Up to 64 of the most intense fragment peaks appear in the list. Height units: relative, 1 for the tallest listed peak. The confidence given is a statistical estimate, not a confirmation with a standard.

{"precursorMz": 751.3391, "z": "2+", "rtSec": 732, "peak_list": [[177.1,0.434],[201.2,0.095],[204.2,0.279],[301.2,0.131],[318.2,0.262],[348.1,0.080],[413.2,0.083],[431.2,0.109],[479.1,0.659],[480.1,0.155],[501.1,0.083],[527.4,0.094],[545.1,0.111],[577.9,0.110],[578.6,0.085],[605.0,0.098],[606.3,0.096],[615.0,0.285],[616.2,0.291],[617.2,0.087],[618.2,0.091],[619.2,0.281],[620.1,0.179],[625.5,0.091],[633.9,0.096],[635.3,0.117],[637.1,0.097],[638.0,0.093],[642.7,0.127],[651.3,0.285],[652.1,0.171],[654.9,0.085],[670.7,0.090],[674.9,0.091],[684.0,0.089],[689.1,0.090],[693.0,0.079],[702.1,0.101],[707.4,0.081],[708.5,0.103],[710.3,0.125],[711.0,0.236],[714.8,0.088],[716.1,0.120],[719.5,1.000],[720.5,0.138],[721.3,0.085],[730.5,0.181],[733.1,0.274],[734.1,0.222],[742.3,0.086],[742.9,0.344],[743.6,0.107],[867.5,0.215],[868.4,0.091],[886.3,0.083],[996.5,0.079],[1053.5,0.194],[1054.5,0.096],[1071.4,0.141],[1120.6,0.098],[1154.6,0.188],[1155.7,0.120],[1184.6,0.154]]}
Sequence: AEM(ox)TGEHNANLNGK [0.99]
Mods: oxidation on M3
Molecular formula: C59H96N20O24S
Calculated mass: 1500.6627 Da
Precursor mass error: +0.6 ppm
Bond coverage: 11 of 13
Assigned peaks:
b2: 201.2
y2: 204.2
y3-NH3: 301.2
y3: 318.2
b3: 348.1
y4-H2O: 413.2
b4-H2O or y4: 431.2
b9²⁺: 479.1
y11²⁺: 577.9
b6: 635.3
y12²⁺: 651.3
y13²⁺: 716.1
y7: 730.5
p-H2O²⁺: 742.3
y8: 867.5
y8 M+1: 868.4
b8: 886.3
y9: 996.5
y10 or b10-H2O: 1053.5
b10: 1071.4
y11: 1154.6
y11 M+1: 1155.7
b11: 1184.6

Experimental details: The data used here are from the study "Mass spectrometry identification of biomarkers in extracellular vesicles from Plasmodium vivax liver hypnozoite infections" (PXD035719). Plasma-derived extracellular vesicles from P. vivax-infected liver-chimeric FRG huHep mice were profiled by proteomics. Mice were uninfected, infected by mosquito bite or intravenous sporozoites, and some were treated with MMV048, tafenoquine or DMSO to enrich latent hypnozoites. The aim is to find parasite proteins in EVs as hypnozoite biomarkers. Protease: trypsin. How were the spectra acquired? On Orbitrap Fusion Lumos, using HCD. Fragments were measured at unit resolution, so match them within 0.5 m/z.